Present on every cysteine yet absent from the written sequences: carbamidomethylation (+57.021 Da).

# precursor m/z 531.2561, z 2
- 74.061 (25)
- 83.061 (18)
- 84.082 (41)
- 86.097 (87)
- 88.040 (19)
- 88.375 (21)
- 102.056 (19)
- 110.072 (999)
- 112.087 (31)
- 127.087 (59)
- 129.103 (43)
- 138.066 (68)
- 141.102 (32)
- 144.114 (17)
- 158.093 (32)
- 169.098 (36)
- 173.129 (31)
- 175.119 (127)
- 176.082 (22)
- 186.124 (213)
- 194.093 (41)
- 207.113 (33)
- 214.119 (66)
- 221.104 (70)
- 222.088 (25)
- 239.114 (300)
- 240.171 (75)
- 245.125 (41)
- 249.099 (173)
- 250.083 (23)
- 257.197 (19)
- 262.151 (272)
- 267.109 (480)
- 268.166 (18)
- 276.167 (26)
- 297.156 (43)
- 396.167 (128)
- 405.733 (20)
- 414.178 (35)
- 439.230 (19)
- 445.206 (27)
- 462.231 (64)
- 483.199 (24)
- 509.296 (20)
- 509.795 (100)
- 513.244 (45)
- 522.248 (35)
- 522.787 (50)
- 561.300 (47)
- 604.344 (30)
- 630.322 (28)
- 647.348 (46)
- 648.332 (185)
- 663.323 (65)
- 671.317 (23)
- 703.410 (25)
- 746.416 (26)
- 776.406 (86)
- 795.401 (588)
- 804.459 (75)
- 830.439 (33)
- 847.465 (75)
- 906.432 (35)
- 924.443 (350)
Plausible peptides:
1. HEFSVAESR, 99%
Formula: C45H68N14O16; Calculated monoisotopic mass: 1060.4938 Da; Error: +3.6 ppm; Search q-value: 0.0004; Protein: Hydroxylamine dehydrogenase (hao, A0A0S4KTM8); Residues: 269-277; Organism: Candidatus Nitrospira; Observed mass: 1060.498 Da; Stretches of unproven order: none
Fragment ions: 102.06 immonium E, 110.07 immonium H, 112.09 immonium R-NH3, 158.09 y1-NH3, 175.12 y1, 239.11 a2, 245.13 y2-NH3, 249.10 b2-H2O, 262.15 y2, 267.11 b2, 396.17 b3-H2O, 414.18 b3, 445.21 y4-NH3, 462.23 y4, 483.20 b4-H2O, 522.25 precursor-H2O^2+, 561.30 y5, 630.32 y6-H2O, 648.33 y6, 671.32 b6, 795.40 y7, 906.43 y8-H2O, 924.44 y8

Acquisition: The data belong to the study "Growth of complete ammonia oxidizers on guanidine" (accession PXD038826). The sample is from Candidatus Nitrospira inopinata. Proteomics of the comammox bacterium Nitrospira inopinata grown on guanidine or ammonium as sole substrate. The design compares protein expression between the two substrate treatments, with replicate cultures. Digestion was done with trypsin. The mass spectrometer used was Q Exactive HF, with HCD as the fragmentation method.